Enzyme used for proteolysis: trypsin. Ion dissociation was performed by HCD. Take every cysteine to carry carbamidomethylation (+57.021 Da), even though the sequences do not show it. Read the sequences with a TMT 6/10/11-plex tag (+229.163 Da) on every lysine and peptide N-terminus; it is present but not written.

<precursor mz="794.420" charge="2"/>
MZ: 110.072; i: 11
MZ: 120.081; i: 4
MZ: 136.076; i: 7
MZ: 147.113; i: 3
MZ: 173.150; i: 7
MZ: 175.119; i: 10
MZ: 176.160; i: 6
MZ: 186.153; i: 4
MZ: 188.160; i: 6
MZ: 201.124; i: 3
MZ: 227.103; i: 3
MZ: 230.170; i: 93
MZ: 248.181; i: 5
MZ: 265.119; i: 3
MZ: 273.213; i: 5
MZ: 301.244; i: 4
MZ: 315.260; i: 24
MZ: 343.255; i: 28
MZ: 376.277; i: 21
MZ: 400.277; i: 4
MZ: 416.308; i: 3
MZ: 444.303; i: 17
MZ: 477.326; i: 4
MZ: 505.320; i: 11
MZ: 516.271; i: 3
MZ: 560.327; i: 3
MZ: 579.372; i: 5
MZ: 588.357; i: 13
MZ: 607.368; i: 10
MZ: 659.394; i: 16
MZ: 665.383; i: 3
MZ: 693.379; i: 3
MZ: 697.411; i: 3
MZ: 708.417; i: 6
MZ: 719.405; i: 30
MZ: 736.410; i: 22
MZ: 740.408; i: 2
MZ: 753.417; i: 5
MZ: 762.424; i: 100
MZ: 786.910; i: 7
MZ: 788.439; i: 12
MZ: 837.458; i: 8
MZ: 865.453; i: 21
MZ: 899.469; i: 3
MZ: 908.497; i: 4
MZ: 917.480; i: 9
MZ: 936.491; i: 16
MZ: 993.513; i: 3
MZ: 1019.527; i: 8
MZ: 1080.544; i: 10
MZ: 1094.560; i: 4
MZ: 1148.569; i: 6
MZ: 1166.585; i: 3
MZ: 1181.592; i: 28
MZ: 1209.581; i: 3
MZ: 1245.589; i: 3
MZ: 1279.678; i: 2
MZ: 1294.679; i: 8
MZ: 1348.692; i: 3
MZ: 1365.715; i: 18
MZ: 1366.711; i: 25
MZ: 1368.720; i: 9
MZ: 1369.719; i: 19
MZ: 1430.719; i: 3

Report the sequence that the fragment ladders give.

Precursor m/z 794.420 at 2+ works out to 1586.825 Da neutral mass.

y ions read from the C-terminal end; the starting point is water plus a proton (19.018):
y1 376.277: +357.259 = K(+229.16)
y2 505.320: +129.043 = E
y ion 1245.589: +740.269 = a gap (residues unknown)
From the last y ion to the intact peptide (MH+): 342.24 = L/I with the terminal +229.16

b ladder from the N-terminus, baseline proton = 1.007:
b1 343.255: +342.248 = L/I with the terminal +229.16
b2 444.303: +101.048 = T
b3 607.368: +163.065 = Y
b4 736.410: +129.042 = E
b5 865.453: +129.043 = E
b6 936.491: +71.038 = A
MH+ less water exceeds the last b ion by 633.33, corresponding to a gap (residues unknown)

The complement of y 505.320 lies 147.03 from b 936.491: M(+15.99)

The peptide assignment is ITYEEAM(+15.99)EK, for which the calculated mass is 1586.827 Da. The ladders do not distinguish L from I.

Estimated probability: 0.99
Identified fragments:
immonium Y 136.076
intact tag 230.170
a1 315.260
b1 343.255
y1 376.277
a2 416.308
b2 444.303
y2 505.320
a3 579.372
y3-CH4SO 588.357
b3 607.368
y4-CH4SO 659.394
a4 708.417
b4 736.410
p-CH4SO++ 762.424
y5-CH4SO 788.439
a5 837.458
b5 865.453
a6 908.497
y6-CH4SO 917.480
b6 936.491
b7-CH4SO 1019.527
y7-CH4SO 1080.544
b8-CH4SO 1148.569
y8-CH4SO 1181.592
y8 1245.589